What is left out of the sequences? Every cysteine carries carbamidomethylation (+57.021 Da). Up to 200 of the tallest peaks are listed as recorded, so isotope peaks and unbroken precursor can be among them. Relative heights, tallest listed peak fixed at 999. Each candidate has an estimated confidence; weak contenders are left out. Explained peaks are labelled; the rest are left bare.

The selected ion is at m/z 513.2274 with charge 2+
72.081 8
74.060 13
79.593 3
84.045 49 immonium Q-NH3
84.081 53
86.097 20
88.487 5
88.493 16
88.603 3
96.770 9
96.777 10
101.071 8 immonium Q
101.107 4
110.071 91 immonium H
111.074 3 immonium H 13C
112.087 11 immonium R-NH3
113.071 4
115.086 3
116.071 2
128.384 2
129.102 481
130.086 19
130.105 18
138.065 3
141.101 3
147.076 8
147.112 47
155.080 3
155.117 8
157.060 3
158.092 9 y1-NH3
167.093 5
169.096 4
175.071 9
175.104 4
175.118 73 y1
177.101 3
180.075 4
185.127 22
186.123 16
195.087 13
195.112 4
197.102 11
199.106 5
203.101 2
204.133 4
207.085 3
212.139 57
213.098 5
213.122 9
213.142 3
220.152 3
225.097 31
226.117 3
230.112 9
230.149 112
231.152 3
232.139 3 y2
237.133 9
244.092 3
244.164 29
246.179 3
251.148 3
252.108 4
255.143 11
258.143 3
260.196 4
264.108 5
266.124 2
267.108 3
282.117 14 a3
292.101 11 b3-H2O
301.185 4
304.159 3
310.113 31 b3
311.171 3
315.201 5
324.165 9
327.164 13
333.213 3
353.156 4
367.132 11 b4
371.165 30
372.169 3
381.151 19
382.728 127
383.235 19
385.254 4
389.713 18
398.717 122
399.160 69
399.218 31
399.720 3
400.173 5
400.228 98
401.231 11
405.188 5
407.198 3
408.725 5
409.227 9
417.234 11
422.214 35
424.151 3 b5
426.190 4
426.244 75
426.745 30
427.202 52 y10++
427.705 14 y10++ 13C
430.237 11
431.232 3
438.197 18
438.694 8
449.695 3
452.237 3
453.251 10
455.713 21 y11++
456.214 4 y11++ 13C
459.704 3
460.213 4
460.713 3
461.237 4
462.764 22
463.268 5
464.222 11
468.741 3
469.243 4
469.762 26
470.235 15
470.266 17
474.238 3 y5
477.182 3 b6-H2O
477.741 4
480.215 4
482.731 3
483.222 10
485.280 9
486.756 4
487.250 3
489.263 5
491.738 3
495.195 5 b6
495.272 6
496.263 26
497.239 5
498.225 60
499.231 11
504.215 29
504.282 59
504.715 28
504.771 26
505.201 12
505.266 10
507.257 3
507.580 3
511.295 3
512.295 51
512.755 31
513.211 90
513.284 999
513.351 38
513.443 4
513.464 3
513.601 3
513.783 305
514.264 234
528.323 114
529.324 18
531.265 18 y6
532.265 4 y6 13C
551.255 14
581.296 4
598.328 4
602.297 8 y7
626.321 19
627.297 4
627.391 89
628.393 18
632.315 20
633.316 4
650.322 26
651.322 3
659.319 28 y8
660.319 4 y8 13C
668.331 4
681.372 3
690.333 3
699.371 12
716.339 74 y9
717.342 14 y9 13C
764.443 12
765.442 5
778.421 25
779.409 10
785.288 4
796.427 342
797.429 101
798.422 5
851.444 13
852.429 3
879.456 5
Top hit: N[+0.9840]GHGGAGGGQGR
How sure: 90%
Mods: deamidation on N1 | Elemental formula: C38H60N18O16 | Monoisotopic mass: 1024.4435 Da | Mass error: -3.1 ppm | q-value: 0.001 | Order not fixed by the main ion series: G8-Q10

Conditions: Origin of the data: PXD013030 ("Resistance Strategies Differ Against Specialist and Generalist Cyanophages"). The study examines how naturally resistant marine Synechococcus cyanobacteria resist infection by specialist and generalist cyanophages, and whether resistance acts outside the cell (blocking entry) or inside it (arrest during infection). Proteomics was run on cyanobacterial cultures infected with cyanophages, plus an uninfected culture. Conditions of this sample: organism: Synechococcus; treatment: cyanophage infection. Digestion of the proteins employed trypsin. Instrument: Q Exactive (fragmentation by HCD).